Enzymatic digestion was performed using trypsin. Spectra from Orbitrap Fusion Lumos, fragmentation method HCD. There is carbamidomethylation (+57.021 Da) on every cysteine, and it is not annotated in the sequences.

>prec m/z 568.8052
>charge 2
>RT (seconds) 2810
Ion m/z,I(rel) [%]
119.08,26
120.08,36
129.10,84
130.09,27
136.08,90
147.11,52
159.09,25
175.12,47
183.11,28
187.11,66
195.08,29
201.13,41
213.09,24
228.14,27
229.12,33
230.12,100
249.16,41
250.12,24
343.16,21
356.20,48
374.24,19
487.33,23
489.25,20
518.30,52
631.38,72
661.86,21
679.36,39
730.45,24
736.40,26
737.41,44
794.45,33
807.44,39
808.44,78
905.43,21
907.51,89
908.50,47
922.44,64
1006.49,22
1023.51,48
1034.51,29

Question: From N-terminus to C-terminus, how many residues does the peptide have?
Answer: The peptide is 10 residues long.

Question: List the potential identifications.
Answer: LDNYINSAVK - confident

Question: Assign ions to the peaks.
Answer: 147.11 y1; 518.30 y5; 631.38 y6; 794.45 y7; 908.50 y8; 1023.51 y9; 229.12 b2; 343.16 b3; 129.10 y1-H2O; 130.09 y1-NH3; 1006.49 y9-NH3; 201.13 a2; 136.08 imm. Y

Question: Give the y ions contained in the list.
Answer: y1, y5, y6, y7, y8 and y9.